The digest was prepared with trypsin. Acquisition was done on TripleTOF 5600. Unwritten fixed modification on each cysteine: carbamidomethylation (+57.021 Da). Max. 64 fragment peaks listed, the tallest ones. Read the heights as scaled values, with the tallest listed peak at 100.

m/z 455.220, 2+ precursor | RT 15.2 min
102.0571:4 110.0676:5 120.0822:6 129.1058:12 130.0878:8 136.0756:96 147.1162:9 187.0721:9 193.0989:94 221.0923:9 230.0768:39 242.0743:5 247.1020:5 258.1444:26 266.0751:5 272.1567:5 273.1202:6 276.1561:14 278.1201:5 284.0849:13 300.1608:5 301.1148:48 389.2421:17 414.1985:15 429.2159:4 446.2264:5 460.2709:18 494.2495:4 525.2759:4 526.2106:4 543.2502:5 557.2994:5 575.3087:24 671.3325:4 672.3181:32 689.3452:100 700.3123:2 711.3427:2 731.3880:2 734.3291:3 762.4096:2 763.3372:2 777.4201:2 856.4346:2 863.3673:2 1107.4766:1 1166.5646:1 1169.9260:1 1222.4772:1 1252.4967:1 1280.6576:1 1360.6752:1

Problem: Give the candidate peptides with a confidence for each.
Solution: GYNDALEK (confidence 99%)

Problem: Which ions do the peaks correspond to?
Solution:
276.1561 y2
389.2421 y3
460.2709 y4
575.3087 y5
689.3452 y6
221.0923 b2
763.3372 b7
130.0878 y1-17
258.1444 y2-18
557.2994 y5-18
671.3325 y6-18
672.3181 y6-17
193.0989 a2
187.0721 int(DA)
230.0768 int(ND)
301.1148 int(NDA)
414.1985 int(NDAL)
136.0756 Imm-Y

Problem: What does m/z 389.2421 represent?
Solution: m/z 389.2421 is assigned as y3, that is, the last 3 residues (LEK), charge 1+.

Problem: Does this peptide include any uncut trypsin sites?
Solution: Missed sites: 0.

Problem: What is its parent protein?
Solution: Polycystin-2-like protein 2 (PKD2L2, A0A5F9D2S4), residues 489 to 496.